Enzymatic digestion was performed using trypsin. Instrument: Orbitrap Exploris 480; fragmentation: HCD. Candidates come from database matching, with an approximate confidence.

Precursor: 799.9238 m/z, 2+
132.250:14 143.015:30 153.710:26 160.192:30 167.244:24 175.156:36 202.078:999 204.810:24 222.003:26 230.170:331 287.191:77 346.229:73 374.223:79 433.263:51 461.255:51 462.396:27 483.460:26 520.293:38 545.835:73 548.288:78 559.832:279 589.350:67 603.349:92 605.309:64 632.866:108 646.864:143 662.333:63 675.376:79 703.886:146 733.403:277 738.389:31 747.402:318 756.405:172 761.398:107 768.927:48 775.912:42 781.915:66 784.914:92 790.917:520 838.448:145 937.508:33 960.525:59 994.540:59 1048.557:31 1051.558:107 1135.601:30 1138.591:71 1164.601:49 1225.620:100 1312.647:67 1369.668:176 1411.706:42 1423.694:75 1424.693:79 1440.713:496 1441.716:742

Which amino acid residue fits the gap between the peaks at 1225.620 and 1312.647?
The separation is 87.027, consistent with serine (S) at residue mass 87.032.

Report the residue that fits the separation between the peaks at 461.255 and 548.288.
The step is 87.033; serine (S) has residue mass 87.032 and matches it.

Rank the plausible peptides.
[TMT6plex]-GSSSGGVK[TMT6plex]SSGGSS - 99%

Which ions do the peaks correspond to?
cleaved tag (230.170); b1 (287.191); a2 (346.229); b2 (374.223); a3 (433.263); b3 (461.255); a4 (520.293); b4 (548.288); b8^2 (559.832); int K[TMT6plex]SSG (589.350); b9^2 (603.349); b5 (605.309); b10^2 (646.864); b6 (662.333); b11^2 (675.376); b12^2 (703.886); a7 (733.403); b13-H2O^2 (738.389); b13^2 (747.402); b7 (761.398); precursor-H2O^2 (790.917); y7 (838.448); y8 (937.508); y9 (994.540); y10 (1051.558); y11 (1138.591); y12 (1225.620); y13 (1312.647)

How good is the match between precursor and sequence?
The error is +1.1 ppm relative to the theoretical m/z of 799.9229.